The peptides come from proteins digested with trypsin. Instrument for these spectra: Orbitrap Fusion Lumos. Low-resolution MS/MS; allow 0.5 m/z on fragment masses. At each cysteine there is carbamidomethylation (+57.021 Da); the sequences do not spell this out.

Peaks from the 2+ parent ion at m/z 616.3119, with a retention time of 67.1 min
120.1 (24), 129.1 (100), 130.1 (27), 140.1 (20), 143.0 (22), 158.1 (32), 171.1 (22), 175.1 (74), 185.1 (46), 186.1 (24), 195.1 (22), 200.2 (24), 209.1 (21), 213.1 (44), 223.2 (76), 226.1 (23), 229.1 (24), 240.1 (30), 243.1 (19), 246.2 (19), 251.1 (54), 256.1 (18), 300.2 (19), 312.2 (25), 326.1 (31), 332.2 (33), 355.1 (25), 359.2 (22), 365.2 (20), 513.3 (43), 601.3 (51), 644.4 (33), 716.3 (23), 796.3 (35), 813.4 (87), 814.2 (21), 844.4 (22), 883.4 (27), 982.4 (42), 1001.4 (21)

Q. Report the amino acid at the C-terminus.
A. Arginine (R).

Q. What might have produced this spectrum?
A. ETSTPDLELAR
Confidence: 99%

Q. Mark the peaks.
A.
* 175.1 = y1+
* 213.1 = b2-H2O+
* 229.1 = y2-NH3+
* 246.2 = y2+
* 300.2 = b3-H2O+
* 359.2 = y3+
* 601.3 = y5+
* 716.3 = y6+
* 813.4 = y7+
* 814.2 = y7+ isotope
* 1001.4 = y9+

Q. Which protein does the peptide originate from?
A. Isocitrate lyase (aceA, P0A9G6), residues 289 to 299.

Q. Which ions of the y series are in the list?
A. y1, y2, y3, y5, y6, y7 and y9.

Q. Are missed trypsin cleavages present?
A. No site was missed.